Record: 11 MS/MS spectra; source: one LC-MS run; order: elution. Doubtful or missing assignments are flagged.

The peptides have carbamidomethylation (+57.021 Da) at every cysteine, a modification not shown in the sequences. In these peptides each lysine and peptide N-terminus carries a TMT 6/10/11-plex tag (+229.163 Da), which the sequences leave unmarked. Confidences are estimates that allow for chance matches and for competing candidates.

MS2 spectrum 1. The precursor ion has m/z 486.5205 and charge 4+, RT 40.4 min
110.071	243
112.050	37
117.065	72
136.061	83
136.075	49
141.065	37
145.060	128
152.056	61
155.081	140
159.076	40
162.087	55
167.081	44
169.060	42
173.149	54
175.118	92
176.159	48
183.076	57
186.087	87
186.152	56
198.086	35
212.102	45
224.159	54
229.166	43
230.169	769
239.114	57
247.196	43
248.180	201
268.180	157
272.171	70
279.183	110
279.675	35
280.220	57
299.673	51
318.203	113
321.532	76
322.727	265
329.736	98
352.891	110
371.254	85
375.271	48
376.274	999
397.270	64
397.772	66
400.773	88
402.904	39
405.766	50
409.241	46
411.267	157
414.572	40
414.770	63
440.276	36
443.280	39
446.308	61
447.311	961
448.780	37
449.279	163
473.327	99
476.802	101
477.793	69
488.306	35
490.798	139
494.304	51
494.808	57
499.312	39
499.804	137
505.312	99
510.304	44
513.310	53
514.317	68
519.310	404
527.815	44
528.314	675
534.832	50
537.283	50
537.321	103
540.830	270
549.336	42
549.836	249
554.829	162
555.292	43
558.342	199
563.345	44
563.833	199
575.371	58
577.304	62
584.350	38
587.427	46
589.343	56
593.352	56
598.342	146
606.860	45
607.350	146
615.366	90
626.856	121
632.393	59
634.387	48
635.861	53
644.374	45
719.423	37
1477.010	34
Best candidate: KGPSS[+79.9663]TGASGQAK
ID confidence: tentative, 55%
Other contenders: KGPS[+79.9663]STGASGQAK - tentative, 40%
Localization is not certain.
Protein: SAFB-like transcription modulator (SLTM, Q9NWH9)
Peak labels under the best match:
* 376.274 = y1
* 447.311 = y2
* 230.169 = tag ion
* 528.314 = b7-H3PO4 2+
* 322.727 = b2 2+
* 558.342 = y3-NH3
* 563.833 = b8-H3PO4 2+
* 449.279 = b5-H3PO4 2+
* 607.350 = b9-H3PO4 2+
* 499.804 = b6-H3PO4 2+
* 615.366 = y4-NH3
* 371.254 = b3 2+
* 414.770 = b4 2+
* 577.304 = b7 2+
* 632.393 = y4
* 575.371 = y3
* 224.159 = y2 2+
* 635.861 = b10-H3PO4 2+
* 405.766 = b4-H2O 2+
* 587.427 = b1
* 719.423 = y5
* 279.675 = y3-NH3 2+

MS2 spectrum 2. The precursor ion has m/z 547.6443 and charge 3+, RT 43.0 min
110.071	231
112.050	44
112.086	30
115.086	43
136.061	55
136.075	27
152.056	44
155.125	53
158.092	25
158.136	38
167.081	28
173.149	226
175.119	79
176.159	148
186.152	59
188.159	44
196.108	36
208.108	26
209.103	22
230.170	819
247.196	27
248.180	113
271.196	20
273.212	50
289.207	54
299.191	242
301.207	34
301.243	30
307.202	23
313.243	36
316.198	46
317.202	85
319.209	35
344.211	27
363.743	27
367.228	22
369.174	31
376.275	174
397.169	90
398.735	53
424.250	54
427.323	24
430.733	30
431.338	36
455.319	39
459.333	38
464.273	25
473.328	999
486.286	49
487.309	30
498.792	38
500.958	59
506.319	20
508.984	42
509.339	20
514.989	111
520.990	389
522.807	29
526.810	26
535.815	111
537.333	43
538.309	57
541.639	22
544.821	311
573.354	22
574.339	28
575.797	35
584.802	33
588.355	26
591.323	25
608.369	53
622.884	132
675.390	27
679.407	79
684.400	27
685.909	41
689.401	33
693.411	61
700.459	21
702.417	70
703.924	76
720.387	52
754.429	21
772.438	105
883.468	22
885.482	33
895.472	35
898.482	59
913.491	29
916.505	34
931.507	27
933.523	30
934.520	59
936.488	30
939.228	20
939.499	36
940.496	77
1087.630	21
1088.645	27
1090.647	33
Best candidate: S[+79.9663]PTKTDPK
ID confidence: fairly confident, 95%
Precursor error: -2.7 ppm
Protein: DBIRD complex subunit ZNF326 (ZNF326, Q5BKZ1)
Residues the ladder does not order: P2-K4
Peak labels:
* 473.328 = y2
* 230.170 = tag ion
* 376.275 = y1
* 622.884 = y7 2+
* 514.989 = prec-H3PO4 3+
* 535.815 = b6-H3PO4 2+
* 772.438 = PTKTD internal
* 397.169 = b1
* 934.520 = b4-H2O
* 455.319 = y2-H2O
* 575.797 = b6-H2O 2+
* 584.802 = b6 2+
* 689.401 = y4
* 369.174 = a1
* 574.339 = KTD internal
* 675.390 = TKTD internal
* 588.355 = y3
* 541.639 = prec-H2O 3+

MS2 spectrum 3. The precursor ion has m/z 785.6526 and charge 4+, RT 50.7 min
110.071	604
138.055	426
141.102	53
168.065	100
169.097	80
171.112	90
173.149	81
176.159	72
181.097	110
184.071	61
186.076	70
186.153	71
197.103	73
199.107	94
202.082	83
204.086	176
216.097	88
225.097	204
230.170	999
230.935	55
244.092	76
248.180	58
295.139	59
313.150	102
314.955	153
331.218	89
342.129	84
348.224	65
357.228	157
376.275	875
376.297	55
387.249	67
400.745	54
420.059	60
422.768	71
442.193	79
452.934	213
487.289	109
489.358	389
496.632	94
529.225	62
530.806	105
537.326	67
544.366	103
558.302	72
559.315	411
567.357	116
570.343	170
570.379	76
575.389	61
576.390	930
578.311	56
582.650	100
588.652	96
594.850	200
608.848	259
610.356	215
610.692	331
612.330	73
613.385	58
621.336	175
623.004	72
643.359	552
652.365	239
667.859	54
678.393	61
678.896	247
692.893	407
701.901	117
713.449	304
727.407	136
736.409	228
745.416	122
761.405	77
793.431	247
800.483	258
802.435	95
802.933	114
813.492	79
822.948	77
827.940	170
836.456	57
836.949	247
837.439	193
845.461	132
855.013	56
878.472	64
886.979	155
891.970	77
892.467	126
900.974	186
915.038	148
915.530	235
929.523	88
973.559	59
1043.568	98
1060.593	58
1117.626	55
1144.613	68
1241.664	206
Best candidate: AGKEESGVSVS[+79.9663]NSQPTNESHSIK
ID confidence: tentative, 40%
Other contenders: AGKEESGVSVSNS[+79.9663]QPTNESHSIK - doubtful, 35%; AGKEESGVS[+79.9663]VSNSQPTNESHSIK - doubtful, 25%
Localization is not certain.
Protein: Equilibrative nucleoside transporter 1 (SLC29A1, Q99808)
Peak labels under the best match:
* 230.170 = tag ion
* 576.390 = y3
* 376.275 = y1
* 110.071 = imm H
* 643.359 = b9-H2O 2+
* 559.315 = b7 2+
* 692.893 = b10-H2O 2+
* 489.358 = y2
* 713.449 = y4
* 608.848 = b8 2+
* 800.483 = y5
* 793.431 = b12-H3PO4 2+
* 836.949 = b13-H3PO4 2+
* 652.365 = b9 2+
* 736.409 = b11-H3PO4 2+
* 1241.664 = y9
* 225.097 = SH internal
* 900.974 = b14-H3PO4 2+
* 621.336 = y9 2+
* 357.228 = y4 2+
* 701.901 = b10 2+
* 181.097 = PT-H2O internal
* 487.289 = b5 2+
* 530.806 = b6 2+
* 313.150 = SQP internal
* 1043.568 = y7
* 199.107 = PT internal
* 171.112 = PT-CO internal
* 216.097 = SQ internal
* 929.523 = y6
* 202.082 = NS internal
* 442.193 = PTNE internal
* 244.092 = NE internal
* 612.330 = y9-H2O 2+
* 197.103 = SH-CO internal
* 422.768 = b4 2+
* 1144.613 = y8
* 348.224 = y4-H2O 2+
* 529.225 = PTNES internal
* 184.071 = NS-H2O internal
* 295.139 = SQP-H2O internal
* 1060.593 = b6
* 1117.626 = b7
* 400.745 = y5 2+

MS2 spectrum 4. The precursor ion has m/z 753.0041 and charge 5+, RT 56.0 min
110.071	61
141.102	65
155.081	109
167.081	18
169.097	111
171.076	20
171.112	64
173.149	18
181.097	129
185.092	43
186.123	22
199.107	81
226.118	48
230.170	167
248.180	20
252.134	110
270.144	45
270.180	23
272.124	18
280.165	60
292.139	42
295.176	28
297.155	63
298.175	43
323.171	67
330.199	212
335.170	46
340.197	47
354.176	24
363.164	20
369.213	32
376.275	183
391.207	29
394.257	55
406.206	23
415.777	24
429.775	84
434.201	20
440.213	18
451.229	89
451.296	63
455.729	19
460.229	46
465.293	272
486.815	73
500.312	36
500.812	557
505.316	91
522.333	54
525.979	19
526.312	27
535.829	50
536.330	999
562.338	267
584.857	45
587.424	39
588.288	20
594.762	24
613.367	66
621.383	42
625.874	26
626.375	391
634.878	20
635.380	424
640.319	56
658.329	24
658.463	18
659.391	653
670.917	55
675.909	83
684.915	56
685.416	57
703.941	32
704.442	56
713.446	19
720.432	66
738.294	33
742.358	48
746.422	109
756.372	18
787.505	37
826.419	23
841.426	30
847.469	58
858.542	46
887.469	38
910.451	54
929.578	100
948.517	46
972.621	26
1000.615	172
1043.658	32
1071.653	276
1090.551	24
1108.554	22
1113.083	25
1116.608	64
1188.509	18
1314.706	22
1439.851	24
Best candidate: KAEAAAAPTVAPGPAQPGHVS[+79.9663]PTPATTSPGEK
ID confidence: fairly confident, 95%
Precursor error: +1.0 ppm
Protein: Numb-like protein (NUMBL, Q9Y6R0)
Residues the ladder does not order: G13-S21, P22-T23, P24-A25
Peak labels:
* 536.330 = b7 2+
* 659.391 = y4
* 500.812 = b6 2+
* 635.380 = b9 2+
* 626.375 = b9-H2O 2+
* 1071.653 = b7
* 465.293 = b5 2+
* 562.338 = y3
* 330.199 = y4 2+
* 376.275 = y1
* 1000.615 = b6
* 230.170 = tag ion
* 181.097 = PT-H2O internal
* 169.097 = AP internal
* 252.134 = PGP internal
* 155.081 = PG internal
* 746.422 = y5
* 929.578 = b5
* 505.316 = y2
* 451.229 = PGPAQ internal
* 429.775 = b4 2+
* 675.909 = b10-H2O 2+
* 199.107 = PT internal
* 323.171 = APGP internal
* 720.432 = b11 2+
* 141.102 = AP-CO internal
* 1116.608 = y9
* 171.112 = VA internal
* 297.155 = PAQ internal
* 110.071 = imm H
* 280.165 = PTV-H2O internal
* 847.469 = y6
* 685.416 = b10 2+ isotope
* 684.915 = b10 2+
* 394.257 = b3 2+
* 742.358 = y20 3+
* 226.118 = QP internal
* 858.542 = b4
* 948.517 = y7
* 270.144 = APT internal
* 584.857 = b8 2+
* 185.092 = SP internal
* 298.175 = PTV internal
* 292.139 = PGH internal
* 587.424 = b1
* 887.469 = y16-H3PO4 2+
* 787.505 = b3
* 1043.658 = a7
* 369.213 = APTV internal
* 391.207 = PGHV internal
* 972.621 = a6
* 1439.851 = b11
* 354.176 = GPAQ internal
* 1314.706 = y11
* 588.288 = PAQPGH internal
* 167.081 = SP-H2O internal
* 658.463 = b2
* 272.124 = AEA internal

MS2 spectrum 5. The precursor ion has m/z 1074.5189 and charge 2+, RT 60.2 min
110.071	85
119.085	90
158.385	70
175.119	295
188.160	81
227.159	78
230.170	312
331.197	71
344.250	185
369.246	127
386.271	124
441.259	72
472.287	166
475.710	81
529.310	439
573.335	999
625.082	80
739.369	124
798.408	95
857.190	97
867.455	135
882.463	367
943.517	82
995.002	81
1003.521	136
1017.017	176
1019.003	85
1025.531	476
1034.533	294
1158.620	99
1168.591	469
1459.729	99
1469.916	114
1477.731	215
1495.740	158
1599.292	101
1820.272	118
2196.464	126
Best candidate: RFSTYSQS[+79.9663]PPDTPSLR
ID confidence: leaning, 80%
Other contenders: RFSTYS[+79.9663]QSPPDTPSLR - doubtful, 5%
Localization is not certain.
Protein: Rho family-interacting cell polarization regulator 1 (RIPOR1, Q6ZS17)
Peak labels under the best match:
* 573.335 = y5
* 1025.531 = prec-H3PO4 2+
* 1168.591 = b8-H3PO4
* 882.463 = y8
* 230.170 = tag ion
* 175.119 = y1
* 1477.731 = b11-H3PO4
* 472.287 = y4
* 867.455 = b5-NH3
* 386.271 = b1
* 739.369 = b11-H3PO4 2+

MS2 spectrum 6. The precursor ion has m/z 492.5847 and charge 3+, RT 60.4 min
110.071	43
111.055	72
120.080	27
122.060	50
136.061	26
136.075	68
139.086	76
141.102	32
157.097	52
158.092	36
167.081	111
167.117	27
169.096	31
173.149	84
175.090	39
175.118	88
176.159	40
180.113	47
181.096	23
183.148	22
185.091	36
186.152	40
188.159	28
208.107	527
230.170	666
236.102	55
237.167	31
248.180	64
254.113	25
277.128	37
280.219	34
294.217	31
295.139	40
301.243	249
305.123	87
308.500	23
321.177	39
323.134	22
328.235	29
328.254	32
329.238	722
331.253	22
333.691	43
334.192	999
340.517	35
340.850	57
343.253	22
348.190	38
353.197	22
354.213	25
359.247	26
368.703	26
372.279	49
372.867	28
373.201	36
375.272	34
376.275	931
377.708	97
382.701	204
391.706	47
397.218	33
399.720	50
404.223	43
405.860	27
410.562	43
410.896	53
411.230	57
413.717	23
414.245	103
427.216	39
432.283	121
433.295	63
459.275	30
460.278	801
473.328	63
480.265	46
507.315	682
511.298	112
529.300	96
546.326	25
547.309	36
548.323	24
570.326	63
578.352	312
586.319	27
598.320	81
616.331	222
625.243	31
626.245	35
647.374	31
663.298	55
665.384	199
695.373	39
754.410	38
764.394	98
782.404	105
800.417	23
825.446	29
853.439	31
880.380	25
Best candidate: VMSS[+79.9663]PSAMK
ID confidence: confident, 98%
Precursor error: -0.5 ppm
Protein: BRCA1-associated RING domain protein 1 (BARD1, Q99728)
Residues the ladder does not order: S4-P5
Peak labels:
* 376.275 = y1
* 460.278 = b2
* 329.238 = b1
* 507.315 = y2
* 230.170 = tag ion
* 578.352 = y3
* 301.243 = a1
* 616.331 = b4-H3PO4
* 665.384 = y4
* 432.283 = a2
* 167.081 = PS-H2O internal
* 529.300 = b3-H2O
* 157.097 = PS-CO internal
* 185.091 = PS internal
* 547.309 = b3
* 647.374 = y4-H2O
* 359.247 = y1-NH3
* 880.380 = b6-H2O
* 800.417 = b6-H3PO4

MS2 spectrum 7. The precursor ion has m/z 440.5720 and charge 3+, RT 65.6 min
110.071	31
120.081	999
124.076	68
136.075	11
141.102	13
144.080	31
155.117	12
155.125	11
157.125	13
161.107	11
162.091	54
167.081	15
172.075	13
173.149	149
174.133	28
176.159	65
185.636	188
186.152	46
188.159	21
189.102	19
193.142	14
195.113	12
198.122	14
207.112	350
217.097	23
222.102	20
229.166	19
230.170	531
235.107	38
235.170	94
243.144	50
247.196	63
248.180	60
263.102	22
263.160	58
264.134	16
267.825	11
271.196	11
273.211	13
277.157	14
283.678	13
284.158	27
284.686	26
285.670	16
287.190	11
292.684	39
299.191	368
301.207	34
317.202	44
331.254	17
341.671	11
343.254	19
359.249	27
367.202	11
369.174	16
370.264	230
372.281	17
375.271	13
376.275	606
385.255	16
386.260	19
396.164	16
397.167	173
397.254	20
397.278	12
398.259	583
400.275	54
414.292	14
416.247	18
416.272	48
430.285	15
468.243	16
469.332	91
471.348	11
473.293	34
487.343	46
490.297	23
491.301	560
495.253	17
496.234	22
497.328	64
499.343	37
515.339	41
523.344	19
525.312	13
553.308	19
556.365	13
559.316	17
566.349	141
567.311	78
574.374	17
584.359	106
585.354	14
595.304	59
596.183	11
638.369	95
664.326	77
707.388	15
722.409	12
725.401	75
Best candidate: S[+79.9663]VVSFDK
ID confidence: confident, 99%
Precursor error: +0.2 ppm
Protein: Scaffold attachment factor B1 (SAFB, Q15424)
Residues the ladder does not order: none
Peak labels:
* 120.081 = imm F
* 376.275 = y1
* 398.259 = b2-H3PO4
* 491.301 = y2
* 230.170 = tag ion
* 207.112 = SF-CO internal
* 397.167 = b1
* 584.359 = b4-H3PO4
* 638.369 = y3
* 567.311 = a3
* 664.326 = b4-H2O
* 725.401 = y4
* 497.328 = b3-H3PO4
* 595.304 = b3
* 235.107 = SF internal
* 473.293 = y2-H2O
* 359.249 = y1-NH3
* 217.097 = SF-H2O internal
* 263.102 = FD internal
* 496.234 = b2
* 369.174 = a1
* 468.243 = a2
* 707.388 = y4-H2O

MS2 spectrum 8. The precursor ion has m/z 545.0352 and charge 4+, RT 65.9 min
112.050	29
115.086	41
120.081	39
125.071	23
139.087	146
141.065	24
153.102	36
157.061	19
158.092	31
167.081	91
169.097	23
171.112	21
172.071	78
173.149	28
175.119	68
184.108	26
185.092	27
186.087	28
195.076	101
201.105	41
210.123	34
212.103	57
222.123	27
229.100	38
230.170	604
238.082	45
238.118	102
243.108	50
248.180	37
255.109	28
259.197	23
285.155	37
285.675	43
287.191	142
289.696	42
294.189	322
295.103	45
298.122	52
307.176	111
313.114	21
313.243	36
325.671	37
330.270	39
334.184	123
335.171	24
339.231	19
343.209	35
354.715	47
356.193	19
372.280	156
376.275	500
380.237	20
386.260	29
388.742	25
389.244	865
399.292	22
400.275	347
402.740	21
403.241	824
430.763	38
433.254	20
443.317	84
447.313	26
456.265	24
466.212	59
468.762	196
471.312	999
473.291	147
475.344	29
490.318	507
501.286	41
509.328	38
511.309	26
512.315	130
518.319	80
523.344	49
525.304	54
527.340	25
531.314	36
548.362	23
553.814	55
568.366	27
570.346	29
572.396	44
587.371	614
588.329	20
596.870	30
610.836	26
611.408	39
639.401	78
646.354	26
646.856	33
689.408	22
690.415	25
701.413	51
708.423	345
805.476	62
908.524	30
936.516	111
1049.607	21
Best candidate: GIAPAS[+79.9663]PMLGNASNPNK
ID confidence: confident, 99%
Precursor error: -0.0 ppm
Protein: MAP/microtubule affinity-regulating kinase 3 (MARK3, P27448)
Residues the ladder does not order: S6-S13
Peak labels:
* 471.312 = b3
* 587.371 = y3
* 230.170 = tag ion
* 490.318 = y2
* 376.275 = y1
* 400.275 = b2
* 708.423 = b6-H3PO4
* 294.189 = y3 2+
* 372.280 = a2
* 473.291 = y2-NH3
* 287.191 = b1
* 936.516 = b8-H3PO4
* 443.317 = a3
* 639.401 = b5
* 172.071 = GN internal
* 805.476 = b7-H3PO4
* 212.103 = NP internal
* 701.413 = y4
* 243.108 = GNA internal
* 285.675 = y3-NH3 2+
* 201.105 = PM-CO internal
* 611.408 = a5
* 229.100 = PM internal
* 285.155 = LGN internal
* 158.092 = NA-CO internal
* 570.346 = y3-NH3
* 186.087 = NA internal
* 568.366 = b4
* 184.108 = NP-CO internal
* 259.197 = a1
* 169.097 = AP internal
* 1049.607 = b9-H3PO4
* 171.112 = LG internal
* 356.193 = LGNA internal

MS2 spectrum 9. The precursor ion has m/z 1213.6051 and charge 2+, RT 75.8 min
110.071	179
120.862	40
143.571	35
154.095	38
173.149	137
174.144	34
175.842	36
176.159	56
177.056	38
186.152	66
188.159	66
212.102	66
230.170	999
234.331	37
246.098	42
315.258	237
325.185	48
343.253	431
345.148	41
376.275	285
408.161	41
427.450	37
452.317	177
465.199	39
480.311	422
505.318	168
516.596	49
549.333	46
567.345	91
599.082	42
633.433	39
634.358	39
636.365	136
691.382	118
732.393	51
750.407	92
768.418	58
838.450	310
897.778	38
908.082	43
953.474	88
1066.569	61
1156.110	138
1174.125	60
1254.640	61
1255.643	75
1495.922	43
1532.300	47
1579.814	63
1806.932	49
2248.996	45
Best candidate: LHSS[+79.9663]NPNLSTLDFGEEK
ID confidence: leaning, 70%
Other contenders: LHSSNPNLS[+79.9663]TLDFGEEK - doubtful, 15%; LHSSNPNLST[+79.9663]LDFGEEK - doubtful, 10%
Localization is not certain.
Protein: Oxysterol-binding protein-related protein 3 (OSBPL3, Q9H4L5)
Peak labels under the best match:
* 230.170 = tag ion
* 343.253 = b1
* 480.311 = b2
* 838.450 = y5
* 376.275 = y1
* 315.258 = a1
* 110.071 = imm H
* 452.317 = a2
* 505.318 = y2
* 636.365 = b4-H3PO4
* 691.382 = y4
* 750.407 = b5-H3PO4
* 567.345 = b3
* 953.474 = y6
* 1255.643 = y9 isotope
* 212.102 = NP internal
* 1066.569 = y7
* 1254.640 = y9
* 325.185 = PNL internal
* 549.333 = b3-H2O
* 634.358 = y3

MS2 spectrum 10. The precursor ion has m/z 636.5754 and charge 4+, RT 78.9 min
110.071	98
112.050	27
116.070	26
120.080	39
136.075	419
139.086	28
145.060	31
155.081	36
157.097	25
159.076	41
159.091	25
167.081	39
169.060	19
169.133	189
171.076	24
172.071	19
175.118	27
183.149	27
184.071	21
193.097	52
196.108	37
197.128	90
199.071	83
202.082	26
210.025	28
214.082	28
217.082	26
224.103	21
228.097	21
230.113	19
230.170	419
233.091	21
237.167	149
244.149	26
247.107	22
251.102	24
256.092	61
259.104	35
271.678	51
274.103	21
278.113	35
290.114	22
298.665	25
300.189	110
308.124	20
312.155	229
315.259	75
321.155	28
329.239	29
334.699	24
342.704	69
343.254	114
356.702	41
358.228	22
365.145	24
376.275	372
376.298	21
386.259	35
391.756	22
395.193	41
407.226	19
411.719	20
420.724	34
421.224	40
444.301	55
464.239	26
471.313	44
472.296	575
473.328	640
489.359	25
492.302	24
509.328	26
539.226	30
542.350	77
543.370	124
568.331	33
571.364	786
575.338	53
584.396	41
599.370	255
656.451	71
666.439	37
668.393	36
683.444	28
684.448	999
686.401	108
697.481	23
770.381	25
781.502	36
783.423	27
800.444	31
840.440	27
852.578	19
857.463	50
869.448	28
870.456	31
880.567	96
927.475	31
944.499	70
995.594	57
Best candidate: IEVLPVDTGAGGYSGNSGS[+79.9663]PK
ID confidence: confident, 99%
Precursor error: +0.1 ppm
Protein: USP6 N-terminal-like protein (USP6NL, Q92738)
Residues the ladder does not order: T8-S19
Peak labels:
* 684.448 = b4
* 571.364 = b3
* 473.328 = y2
* 472.296 = b2
* 136.075 = imm Y
* 230.170 = tag ion
* 376.275 = y1
* 599.370 = y4-H3PO4
* 312.155 = y3-NH3 2+
* 169.133 = PV-CO internal
* 237.167 = y2 2+
* 543.370 = a3
* 343.254 = b1
* 300.189 = y4-H3PO4 2+
* 686.401 = y5-H3PO4
* 880.567 = b6
* 197.128 = PV internal
* 199.071 = DT-H2O internal
* 542.350 = y3-H3PO4
* 315.259 = a1
* 656.451 = a4
* 944.499 = y8-H3PO4
* 256.092 = DTG-H2O internal
* 995.594 = b7
* 444.301 = a2
* 271.678 = y3-H3PO4 2+
* 857.463 = y7-H3PO4
* 159.076 = TG internal
* 666.439 = b4-H2O
* 781.502 = b5
* 259.104 = SGN internal
* 278.113 = GGY internal
* 145.060 = SG internal
* 800.444 = y6-H3PO4
* 217.082 = DT internal
* 202.082 = NS internal
* 251.102 = YS internal
* 365.145 = GGYS internal
* 290.114 = GYS-H2O internal
* 274.103 = DTG internal
* 184.071 = NS-H2O internal
* 233.091 = YS-H2O internal
* 308.124 = GYS internal
* 230.113 = TGA internal
* 852.578 = a6
* 172.071 = GN internal

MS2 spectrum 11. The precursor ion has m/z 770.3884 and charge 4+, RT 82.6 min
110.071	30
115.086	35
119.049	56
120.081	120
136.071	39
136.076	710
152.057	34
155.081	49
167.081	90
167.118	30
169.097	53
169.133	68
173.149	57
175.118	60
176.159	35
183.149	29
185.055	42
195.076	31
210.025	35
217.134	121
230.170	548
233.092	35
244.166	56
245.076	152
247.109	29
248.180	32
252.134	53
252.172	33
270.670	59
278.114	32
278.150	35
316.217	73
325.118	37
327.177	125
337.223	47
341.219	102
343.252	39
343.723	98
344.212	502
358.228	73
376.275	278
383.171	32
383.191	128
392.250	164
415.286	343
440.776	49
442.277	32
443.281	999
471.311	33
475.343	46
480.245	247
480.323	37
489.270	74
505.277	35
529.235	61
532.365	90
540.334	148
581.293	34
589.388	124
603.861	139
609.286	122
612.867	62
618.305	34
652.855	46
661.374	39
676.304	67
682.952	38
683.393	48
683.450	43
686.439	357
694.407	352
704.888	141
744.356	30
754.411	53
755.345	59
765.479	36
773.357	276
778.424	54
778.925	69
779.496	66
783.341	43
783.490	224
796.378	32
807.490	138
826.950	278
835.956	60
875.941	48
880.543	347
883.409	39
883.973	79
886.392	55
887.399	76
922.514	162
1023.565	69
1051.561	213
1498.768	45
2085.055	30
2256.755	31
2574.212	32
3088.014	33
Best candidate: NVPPGLDEYNPFSDSRT[+79.9663]PPPGGVK
ID confidence: leaning, 75%
Other contenders: NVPPGLDEYNPFSDS[+79.9663]RTPPPGGVK - doubtful, 20%
Localization is not certain.
Protein: Secretory carrier-associated membrane protein 1 (SCAMP1, O15126)
Peak labels under the best match:
* 443.281 = b2
* 136.076 = imm Y
* 230.170 = tag ion
* 344.212 = b1
* 686.439 = y5
* 694.407 = b5
* 880.543 = y7
* 415.286 = a2
* 826.950 = y14-H3PO4 2+
* 376.275 = y1
* 480.245 = PPGLD internal
* 783.490 = y6
* 1051.561 = b8
* 392.250 = y6 2+
* 922.514 = b7
* 245.076 = DE internal
* 540.334 = b3
* 704.888 = y12-H3PO4 2+
* 603.861 = y10-H3PO4 2+
* 807.490 = b6
* 383.191 = PGLD internal
* 589.388 = y4
* 609.286 = PPGLDE internal
* 120.081 = imm F
* 343.723 = y5 2+
* 532.365 = y3
* 883.973 = y15-H3PO4 2+
* 316.217 = a1
* 778.925 = y13-H3PO4 2+ isotope
* 1023.565 = a8
* 779.496 = a6
* 778.424 = y13-H3PO4 2+
* 252.134 = PPG internal
* 440.776 = y7 2+
* 155.081 = PG internal
* 875.941 = y14 2+
* 475.343 = y2
* 652.855 = y10 2+
* 661.374 = y11-H3PO4 2+
* 505.277 = PPPGGV internal
* 278.114 = YN internal

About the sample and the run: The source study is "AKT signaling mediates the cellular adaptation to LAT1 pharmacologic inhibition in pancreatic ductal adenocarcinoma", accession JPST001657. The sample material stems from Homo sapiens. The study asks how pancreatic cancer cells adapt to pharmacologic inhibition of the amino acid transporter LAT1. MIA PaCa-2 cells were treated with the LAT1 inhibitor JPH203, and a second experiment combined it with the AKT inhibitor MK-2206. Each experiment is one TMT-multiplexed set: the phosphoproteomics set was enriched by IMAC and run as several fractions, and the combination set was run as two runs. Digestion was done with trypsin. Instrument: Q Exactive.